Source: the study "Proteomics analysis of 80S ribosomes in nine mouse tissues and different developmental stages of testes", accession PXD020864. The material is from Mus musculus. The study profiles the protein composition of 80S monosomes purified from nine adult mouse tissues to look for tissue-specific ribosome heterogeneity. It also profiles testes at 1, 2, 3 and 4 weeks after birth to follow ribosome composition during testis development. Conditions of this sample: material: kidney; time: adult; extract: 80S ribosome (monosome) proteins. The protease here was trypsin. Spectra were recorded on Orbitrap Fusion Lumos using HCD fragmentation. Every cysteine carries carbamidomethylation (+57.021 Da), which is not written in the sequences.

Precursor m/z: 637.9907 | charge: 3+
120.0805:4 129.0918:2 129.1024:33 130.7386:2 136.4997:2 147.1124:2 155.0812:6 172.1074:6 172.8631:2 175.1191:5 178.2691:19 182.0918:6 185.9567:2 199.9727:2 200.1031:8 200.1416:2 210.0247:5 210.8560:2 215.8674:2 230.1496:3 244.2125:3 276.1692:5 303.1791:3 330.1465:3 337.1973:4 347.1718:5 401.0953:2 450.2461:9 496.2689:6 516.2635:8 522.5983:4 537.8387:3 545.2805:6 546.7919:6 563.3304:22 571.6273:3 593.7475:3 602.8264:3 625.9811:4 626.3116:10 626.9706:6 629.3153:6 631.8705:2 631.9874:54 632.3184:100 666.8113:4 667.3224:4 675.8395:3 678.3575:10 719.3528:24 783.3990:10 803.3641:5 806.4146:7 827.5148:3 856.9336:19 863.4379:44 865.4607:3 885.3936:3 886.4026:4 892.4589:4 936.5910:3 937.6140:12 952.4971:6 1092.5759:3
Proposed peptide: QAFKSEETKGQDIFQR - very high
Molecular formula: C83H130N24O28; Error: +0.9 ppm; Bonds covered: 14 of 15; Residues the ladder does not order: none
Peak labels: imm(F) 120.0805; a2 172.1074; y1 175.1191; b2-H2O 182.0918; b2 200.1031; internal TK 230.1496; internal FK 276.1692; y2 303.1791; b3-NH3 330.1465; b3 347.1718; y3 450.2461; y8²⁺ 496.2689; b9-H2O²⁺ 516.2635; y9²⁺ 546.7919; y4 563.3304; y14³⁺ 571.6273; p-H2O³⁺ 631.9874; p-NH3³⁺ 632.3184; b12-NH3²⁺ 666.8113; y11-NH3²⁺ 667.3224; y11²⁺ 675.8395; y5 678.3575; y12²⁺ 719.3528; y13²⁺ 783.3990; b7-NH3 803.3641; y6 806.4146; y14²⁺ 856.9336; y7 863.4379; y15²⁺ 892.4589; y9 1092.5759